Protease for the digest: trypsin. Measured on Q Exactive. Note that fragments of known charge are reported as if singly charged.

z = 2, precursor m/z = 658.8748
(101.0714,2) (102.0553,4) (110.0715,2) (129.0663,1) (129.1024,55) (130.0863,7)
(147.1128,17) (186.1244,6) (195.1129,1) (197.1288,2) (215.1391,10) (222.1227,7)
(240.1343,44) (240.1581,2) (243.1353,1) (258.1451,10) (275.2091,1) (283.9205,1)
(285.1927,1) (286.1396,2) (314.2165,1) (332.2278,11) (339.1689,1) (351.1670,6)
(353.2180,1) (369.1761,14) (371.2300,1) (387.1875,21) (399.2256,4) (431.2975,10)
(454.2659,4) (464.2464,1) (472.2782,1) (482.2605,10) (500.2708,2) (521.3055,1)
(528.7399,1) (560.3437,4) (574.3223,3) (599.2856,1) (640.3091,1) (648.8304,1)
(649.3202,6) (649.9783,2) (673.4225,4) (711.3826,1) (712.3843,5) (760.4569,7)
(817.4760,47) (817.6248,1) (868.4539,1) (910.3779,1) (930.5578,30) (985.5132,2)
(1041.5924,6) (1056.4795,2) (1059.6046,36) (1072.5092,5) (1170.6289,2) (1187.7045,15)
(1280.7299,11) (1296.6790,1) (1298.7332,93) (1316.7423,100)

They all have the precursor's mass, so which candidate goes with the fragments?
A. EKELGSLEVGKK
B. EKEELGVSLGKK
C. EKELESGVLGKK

A. Matched fragment ions of the b and y series: 16 for A, 10 for B and 12 for C.

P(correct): 0.99
Fragment matches:
a1 102.0553
y1-H2O 129.1024
y1-NH3 130.0863
y1 147.1128
internal GK 186.1244
internal EL-CO 215.1391
b2-H2O 240.1343
internal EL 243.1353
b2 258.1451
y2 275.2091
internal VGK 285.1927
internal EVG 286.1396
y3-H2O 314.2165
y3 332.2278
internal KEL-H2O 353.2180
b3-H2O 369.1761
internal KEL 371.2300
b3 387.1875
internal LEVG 399.2256
y4 431.2975
a4 472.2782
b4-H2O 482.2605
b4 500.2708
y10-H2O^2+ 521.3055
y5 560.3437
y6 673.4225
y7 760.4569
y8 817.4760
y9 930.5578
b9 985.5132
y10-H2O 1041.5924
y10 1059.6046
b11 1170.6289
y11 1187.7045
prec 1316.7423